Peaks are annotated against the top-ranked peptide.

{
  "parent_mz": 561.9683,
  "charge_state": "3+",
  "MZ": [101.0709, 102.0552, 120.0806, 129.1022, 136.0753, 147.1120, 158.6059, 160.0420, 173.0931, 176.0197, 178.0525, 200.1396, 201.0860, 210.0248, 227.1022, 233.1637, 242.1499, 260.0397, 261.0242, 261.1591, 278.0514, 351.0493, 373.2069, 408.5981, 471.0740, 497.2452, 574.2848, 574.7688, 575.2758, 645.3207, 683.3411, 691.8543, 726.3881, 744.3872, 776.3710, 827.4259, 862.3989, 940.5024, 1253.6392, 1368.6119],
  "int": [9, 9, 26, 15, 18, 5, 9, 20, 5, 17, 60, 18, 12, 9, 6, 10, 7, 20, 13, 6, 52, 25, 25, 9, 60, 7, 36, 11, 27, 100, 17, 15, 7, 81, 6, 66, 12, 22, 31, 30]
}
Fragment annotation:
m/z 147.1120: y1
m/z 373.2069: y3
m/z 574.2848: y5
m/z 645.3207: y6
m/z 744.3872: y7
m/z 242.1499: b3
m/z 827.4259: b8
m/z 940.5024: b9
m/z 129.1022: y1-18
m/z 101.0709: a2
m/z 102.0552: imm E
Putative IDs: {"GAIQKAEEIVASNPEK": "90%"}
Modified residues: none
Precursor error: -0.5 ppm
Residues the ladder does not order: G1-I3, Q4-E8, S12-N13, P14-E15

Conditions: The sample analysed here came from Escherichia coli. Sample details: strain: chi1488 (minicell-producing); material: minicells (cell poles); extract: anti-GFP pull-down of MS2-GFP-bound RNA, on-bead tryptic digest. Proteins were proteolysed with trypsin. MS/MS acquired on Q Exactive Plus. Where isotope peaks gave a fragment's charge, it was converted to its singly charged m/z.